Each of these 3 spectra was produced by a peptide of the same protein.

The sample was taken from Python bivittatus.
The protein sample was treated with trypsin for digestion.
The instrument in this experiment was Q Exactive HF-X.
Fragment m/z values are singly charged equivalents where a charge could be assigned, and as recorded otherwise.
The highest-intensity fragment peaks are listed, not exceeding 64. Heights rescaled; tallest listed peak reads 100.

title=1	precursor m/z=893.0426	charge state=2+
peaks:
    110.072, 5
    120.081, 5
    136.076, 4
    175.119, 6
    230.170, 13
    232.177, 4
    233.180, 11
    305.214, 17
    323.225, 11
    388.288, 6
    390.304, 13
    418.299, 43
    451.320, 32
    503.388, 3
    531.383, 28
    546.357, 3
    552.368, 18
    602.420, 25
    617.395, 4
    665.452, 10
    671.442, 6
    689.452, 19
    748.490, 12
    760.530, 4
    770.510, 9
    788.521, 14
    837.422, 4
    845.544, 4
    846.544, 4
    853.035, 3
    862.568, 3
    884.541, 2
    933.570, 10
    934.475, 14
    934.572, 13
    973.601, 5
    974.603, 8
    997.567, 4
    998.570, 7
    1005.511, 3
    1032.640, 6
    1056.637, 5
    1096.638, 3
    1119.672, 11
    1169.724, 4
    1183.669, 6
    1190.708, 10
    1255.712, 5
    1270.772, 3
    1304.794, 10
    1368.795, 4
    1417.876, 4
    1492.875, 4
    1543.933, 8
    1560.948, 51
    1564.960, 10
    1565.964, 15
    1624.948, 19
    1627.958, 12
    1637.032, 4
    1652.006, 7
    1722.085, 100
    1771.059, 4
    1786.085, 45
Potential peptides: {"(tmtpro)-LLASVGQM(ox)LTK(tmtpro)": "very high, 99%"}
Fragment assignments:
451.32	y1
552.37	y2
665.45	y3
997.57	y6
1096.64	y7
1183.67	y8
418.30	b1
531.38	b2
602.42	b3
689.45	b4
788.52	b5
845.54	b6
973.60	b7
748.49	y4-CH4SO
933.57	y6-CH4SO
1032.64	y7-CH4SO
1119.67	y8-CH4SO
1190.71	y9-CH4SO
671.44	b4-H2O
770.51	b5-H2O
1056.64	b8-CH4SO
1169.72	b9-CH4SO
1270.77	b10-CH4SO
390.30	a1
503.39	a2
760.53	a5
305.21	intact tag

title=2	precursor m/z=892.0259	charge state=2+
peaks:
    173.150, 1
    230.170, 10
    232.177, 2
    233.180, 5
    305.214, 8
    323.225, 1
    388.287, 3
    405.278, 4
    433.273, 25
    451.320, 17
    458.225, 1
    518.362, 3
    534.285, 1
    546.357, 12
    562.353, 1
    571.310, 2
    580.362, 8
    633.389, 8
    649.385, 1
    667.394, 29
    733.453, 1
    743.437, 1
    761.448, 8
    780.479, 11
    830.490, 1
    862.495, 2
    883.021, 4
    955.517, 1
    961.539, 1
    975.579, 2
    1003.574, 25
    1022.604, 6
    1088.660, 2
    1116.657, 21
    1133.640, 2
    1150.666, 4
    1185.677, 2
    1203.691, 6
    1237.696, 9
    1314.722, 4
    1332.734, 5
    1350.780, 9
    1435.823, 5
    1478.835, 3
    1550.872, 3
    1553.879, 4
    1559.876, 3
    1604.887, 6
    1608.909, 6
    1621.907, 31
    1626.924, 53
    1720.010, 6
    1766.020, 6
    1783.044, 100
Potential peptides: {"(tmtpro)-QLSQELISEK(tmtpro)": "very high, 99%"}
Fragment assignments:
451.32	y1
580.36	y2
667.39	y3
780.48	y4
1022.60	y6
1150.67	y7
1237.70	y8
1350.78	y9
433.27	b1
546.36	b2
633.39	b3
761.45	b4
1003.57	b6
1116.66	b7
1203.69	b8
1332.73	b9
562.35	y2-H2O
649.39	y3-H2O
1133.64	y7-NH3
743.44	b4-H2O
1185.68	b8-H2O
1314.72	b9-H2O
405.28	a1
518.36	a2
733.45	a4
975.58	a6
1088.66	a7
883.02	precursor-H2O++
1783.04	precursor
458.23	int. LSQE
305.21	intact tag

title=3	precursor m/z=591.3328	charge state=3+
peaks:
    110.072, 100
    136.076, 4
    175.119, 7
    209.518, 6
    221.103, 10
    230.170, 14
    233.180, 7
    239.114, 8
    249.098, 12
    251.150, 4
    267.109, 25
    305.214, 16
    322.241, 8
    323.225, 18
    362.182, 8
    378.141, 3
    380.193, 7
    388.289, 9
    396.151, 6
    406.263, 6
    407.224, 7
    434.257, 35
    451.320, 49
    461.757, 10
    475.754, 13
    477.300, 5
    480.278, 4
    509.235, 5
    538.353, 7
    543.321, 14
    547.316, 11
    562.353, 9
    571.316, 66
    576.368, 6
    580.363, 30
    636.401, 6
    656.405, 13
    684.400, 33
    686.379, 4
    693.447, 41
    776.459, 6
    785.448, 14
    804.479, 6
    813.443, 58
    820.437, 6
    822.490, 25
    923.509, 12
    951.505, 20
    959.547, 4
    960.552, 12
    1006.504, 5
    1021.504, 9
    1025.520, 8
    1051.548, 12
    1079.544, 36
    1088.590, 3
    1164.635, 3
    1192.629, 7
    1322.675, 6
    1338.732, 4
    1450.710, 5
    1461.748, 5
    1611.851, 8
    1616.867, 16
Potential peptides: {"(tmtpro)-EHLEHELEK(tmtpro)": "very high, 99%"}
Fragment assignments:
451.32	y1
580.36	y2
693.45	y3
822.49	y4
959.55	y5
480.28	y5++
1088.59	y6
1338.73	y8
434.26	b1
571.32	b2
684.40	b3
813.44	b4
407.22	b4++
475.75	b5++
1079.54	b6
1192.63	b7
562.35	y2-H2O
804.48	y4-H2O
406.26	a1
543.32	a2
656.41	a3
785.45	a4
1051.55	a6
1164.64	a7
239.11	int. EH-CO
249.10	int. EH-H2O
251.15	int. HL
267.11	int. EH
362.18	int. HLE-H2O
378.14	int. EHE-H2O
380.19	int. HLE
396.15	int. EHE
509.24	int. LEHE
110.07	imm H
305.21	intact tag

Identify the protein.
Kinectin isoform X1 (KTN1, A0A9F2NVD8).

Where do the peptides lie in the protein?
QLSQELISEK (357-366), EHLEHELEK (1163-1171), LLASVGQMLTK (1293-1303).

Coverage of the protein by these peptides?
30 of 1313 amino acid residues (2%).